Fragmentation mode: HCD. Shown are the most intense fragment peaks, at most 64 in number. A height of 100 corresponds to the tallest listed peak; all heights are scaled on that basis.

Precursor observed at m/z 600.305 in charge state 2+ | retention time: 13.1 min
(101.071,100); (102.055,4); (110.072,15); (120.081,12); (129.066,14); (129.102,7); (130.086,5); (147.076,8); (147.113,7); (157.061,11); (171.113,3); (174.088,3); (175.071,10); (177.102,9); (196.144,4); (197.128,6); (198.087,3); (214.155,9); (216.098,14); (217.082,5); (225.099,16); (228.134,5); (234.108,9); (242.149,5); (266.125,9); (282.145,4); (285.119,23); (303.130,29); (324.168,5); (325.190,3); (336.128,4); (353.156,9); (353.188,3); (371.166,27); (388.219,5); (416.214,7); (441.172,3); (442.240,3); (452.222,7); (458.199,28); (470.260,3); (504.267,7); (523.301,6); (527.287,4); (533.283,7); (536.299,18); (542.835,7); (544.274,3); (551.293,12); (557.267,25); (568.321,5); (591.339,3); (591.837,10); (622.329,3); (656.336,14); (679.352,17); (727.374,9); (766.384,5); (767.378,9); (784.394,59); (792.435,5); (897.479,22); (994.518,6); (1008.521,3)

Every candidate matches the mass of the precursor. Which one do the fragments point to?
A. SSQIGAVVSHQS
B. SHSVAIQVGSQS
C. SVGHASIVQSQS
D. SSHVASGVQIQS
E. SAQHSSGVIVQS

Answer A: SSQIGAVVSHQS. Per candidate, the matched b and y ions number 12 for A, 2 for B, 2 for C, 2 for D and 1 for E.

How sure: firm, 99%
Fragment matches: Imm-Q (101.071), Imm-H (110.072), internal GA (129.066), a2 (147.076), b2-H2O (157.061), internal IG (171.113), b2 (175.071), internal QI-CO (214.155), y2-H2O (216.098), y2-NH3 (217.082), internal SH (225.099), internal GAV (228.134), y2 (234.108), internal QI (242.149), internal HQ (266.125), b3-H2O (285.119), b3 (303.130), internal VSH (324.168), y3-H2O (353.156), y3 (371.166), a4 (388.219), b4 (416.214), y4-NH3 (441.172), internal VSHQ (452.222), y4 (458.199), y10-H2O^2 (504.267), b6 (544.274), y5 (557.267), y6 (656.336), y7 (727.374), y8-H2O (766.384), y8 (784.394), y9 (897.479)